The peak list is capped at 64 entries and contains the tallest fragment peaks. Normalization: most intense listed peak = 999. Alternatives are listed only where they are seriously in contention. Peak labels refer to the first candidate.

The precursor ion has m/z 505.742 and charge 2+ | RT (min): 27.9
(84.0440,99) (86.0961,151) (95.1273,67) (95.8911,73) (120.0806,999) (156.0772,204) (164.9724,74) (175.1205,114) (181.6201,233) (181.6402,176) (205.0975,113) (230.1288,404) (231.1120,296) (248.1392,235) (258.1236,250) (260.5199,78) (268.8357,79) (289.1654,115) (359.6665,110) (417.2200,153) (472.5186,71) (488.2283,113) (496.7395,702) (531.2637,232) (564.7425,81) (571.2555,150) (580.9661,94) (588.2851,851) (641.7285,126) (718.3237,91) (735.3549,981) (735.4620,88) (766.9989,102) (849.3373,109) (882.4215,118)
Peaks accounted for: 175.1205 [y(1)], 289.1654 [y(2)], 417.2200 [y(3)], 531.2637 [y(4)], 588.2851 [y(5)], 735.3549 [y(6)], 882.4215 [y(7)], 571.2555 [y(5)-NH3], 718.3237 [y(6)-NH3], 359.6665 [y(6)-NH3²⁺], 258.1236 [b(2)-H2O], 248.1392 [a(2)], 496.7395 [prec-H2O²⁺], 205.0975 [int(FG)], 84.0440 [immonium Q-NH3], 120.0806 [immonium F]
Candidate peptides: {"QFFGNQNR": 0.99}
PTMs: none
Explained intensity: 67%
Cleavages seen: 7 of 7
Peptide ends: one end was not made by the enzyme
Residues the ladder does not order: none

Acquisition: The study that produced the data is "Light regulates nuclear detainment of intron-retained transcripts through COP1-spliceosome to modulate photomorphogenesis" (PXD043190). The sample derives from Arabidopsis thaliana. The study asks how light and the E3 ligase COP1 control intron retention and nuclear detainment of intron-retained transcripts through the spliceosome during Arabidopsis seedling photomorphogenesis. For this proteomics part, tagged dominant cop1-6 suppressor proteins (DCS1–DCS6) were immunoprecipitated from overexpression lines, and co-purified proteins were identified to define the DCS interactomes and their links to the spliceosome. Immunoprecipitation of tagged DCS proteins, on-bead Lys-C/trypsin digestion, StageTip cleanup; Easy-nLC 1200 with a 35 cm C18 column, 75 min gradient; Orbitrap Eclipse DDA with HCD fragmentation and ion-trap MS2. Recorded for this sample: genotype: DCS2 overexpression (YFP tag); treatment: immunoprecipitation bait DCS2 (YFP tag). For digestion, trypsin was used. Dissociation method: HCD.